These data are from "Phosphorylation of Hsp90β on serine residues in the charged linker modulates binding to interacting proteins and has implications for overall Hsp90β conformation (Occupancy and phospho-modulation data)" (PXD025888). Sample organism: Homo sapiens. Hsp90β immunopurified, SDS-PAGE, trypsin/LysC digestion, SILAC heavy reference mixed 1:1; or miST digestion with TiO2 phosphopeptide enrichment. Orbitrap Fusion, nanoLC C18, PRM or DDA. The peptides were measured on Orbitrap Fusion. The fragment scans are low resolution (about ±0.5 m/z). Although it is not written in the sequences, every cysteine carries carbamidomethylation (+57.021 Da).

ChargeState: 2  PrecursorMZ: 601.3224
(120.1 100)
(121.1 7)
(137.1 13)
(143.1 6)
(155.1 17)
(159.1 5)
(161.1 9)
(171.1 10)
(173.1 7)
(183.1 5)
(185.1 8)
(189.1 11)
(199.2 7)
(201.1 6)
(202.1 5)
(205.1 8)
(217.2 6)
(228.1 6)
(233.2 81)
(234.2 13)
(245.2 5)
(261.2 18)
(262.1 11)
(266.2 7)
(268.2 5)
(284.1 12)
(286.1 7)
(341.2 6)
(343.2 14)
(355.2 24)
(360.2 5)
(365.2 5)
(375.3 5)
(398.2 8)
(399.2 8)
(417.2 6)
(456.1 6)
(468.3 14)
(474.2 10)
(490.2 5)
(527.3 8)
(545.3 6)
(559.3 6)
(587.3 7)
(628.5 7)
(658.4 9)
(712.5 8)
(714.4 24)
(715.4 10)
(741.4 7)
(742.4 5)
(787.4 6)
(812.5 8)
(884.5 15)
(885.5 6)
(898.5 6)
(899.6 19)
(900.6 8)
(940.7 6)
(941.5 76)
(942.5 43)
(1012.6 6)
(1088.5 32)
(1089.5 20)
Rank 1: IFGGLDMLAEK[Label:13C(6)15N(2)]
Est. probability: 99%
Other candidates: none
Chemical formula: C48[13C]6H88N10[15N]2O16S
Theoretical neutral mass: 1200.6304 Da
Explained intensity: 60%
Bond coverage: 9 of 10
Taxon: Homo sapiens
Order taken from the database: D6-M7
Annotated peaks: 120.1 Imm-F, 233.2 a2, 941.5 y9, 942.5 y9 13C, 1088.5 y10, 714.4 y6, 355.2 y3, 1089.5 y10 13C, 261.2 b2, 155.1 y1, 884.5 y8, 468.3 y4, 137.1 y1-H2O, 284.1 y2, 715.4 y6 13C, 266.2 y2-H2O, 885.5 y8 13C, 375.3 b4